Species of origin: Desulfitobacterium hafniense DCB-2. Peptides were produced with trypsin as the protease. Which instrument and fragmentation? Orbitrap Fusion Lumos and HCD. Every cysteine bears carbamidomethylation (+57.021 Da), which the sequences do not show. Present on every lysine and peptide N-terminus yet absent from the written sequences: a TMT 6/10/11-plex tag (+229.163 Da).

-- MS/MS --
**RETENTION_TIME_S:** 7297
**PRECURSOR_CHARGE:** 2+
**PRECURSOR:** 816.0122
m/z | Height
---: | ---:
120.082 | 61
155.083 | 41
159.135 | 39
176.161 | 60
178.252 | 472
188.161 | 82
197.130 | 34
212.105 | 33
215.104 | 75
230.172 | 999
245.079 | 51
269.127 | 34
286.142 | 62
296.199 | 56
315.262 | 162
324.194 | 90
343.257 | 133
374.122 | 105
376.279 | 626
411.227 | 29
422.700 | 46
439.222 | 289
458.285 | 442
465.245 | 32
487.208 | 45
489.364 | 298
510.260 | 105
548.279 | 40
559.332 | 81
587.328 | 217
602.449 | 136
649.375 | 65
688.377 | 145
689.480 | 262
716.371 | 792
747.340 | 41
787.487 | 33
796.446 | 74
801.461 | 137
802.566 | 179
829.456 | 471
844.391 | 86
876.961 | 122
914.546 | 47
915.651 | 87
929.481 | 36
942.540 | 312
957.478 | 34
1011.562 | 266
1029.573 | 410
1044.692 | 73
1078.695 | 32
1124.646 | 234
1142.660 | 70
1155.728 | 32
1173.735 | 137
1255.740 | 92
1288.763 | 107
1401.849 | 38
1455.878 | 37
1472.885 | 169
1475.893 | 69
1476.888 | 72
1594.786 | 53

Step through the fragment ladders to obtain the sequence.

The precursor ion (m/z 816.0122, charge 2+) has a neutral mass of 1630.010 Da.

y series, C-terminal end first, starting from the mass of water plus a proton (19.018):
y1 376.279: +357.261 = K(+229.16)
y2 489.364: +113.085 = L/I
y3 602.449: +113.085 = L/I
y4 689.480: +87.031 = S
y5 802.566: +113.086 = L/I
y6 915.651: +113.085 = L/I
y7 1044.692: +129.041 = E
y8 1173.735: +129.043 = E
y9 1288.763: +115.028 = D
Step from the final y ion to the whole peptide (MH+): 342.25 = L/I with the terminal +229.16

b series, read from the N-terminus, starting from a proton (1.007):
b1 343.257: +342.250 = L/I with the terminal +229.16
b2 458.285: +115.028 = D
b3 587.328: +129.043 = E
b4 716.371: +129.043 = E
b5 829.456: +113.085 = L/I
b6 942.540: +113.084 = L/I
b7 1029.573: +87.033 = S
b8 1142.660: +113.087 = L/I
b9 1255.740: +113.080 = L/I
Last b ion to whole peptide (MH+, less water): 357.27 = K(+229.16)

The matching peptide is IDEEILSIIK; 1629.996 Da is its calculated mass. These steps cannot tell L from I.

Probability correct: 0.99
Fragment ions:
- intact tag, 230.17
- int(DE), 245.08
- a1, 315.26
- b1, 343.26
- int(DEE), 374.12
- y1, 376.28
- b2, 458.29
- int(DEEI), 487.21
- y2, 489.36
- a3, 559.33
- b3, 587.33
- y3, 602.45
- a4, 688.38
- y4, 689.48
- b4, 716.37
- a5, 801.46
- y5, 802.57
- b5, 829.46
- a6, 914.55
- y6, 915.65
- b6, 942.54
- b7-H2O, 1011.56
- b7, 1029.57
- y7, 1044.69
- b8-H2O, 1124.65
- b8, 1142.66
- y8-H2O, 1155.73
- y8, 1173.74
- b9, 1255.74
- y9, 1288.76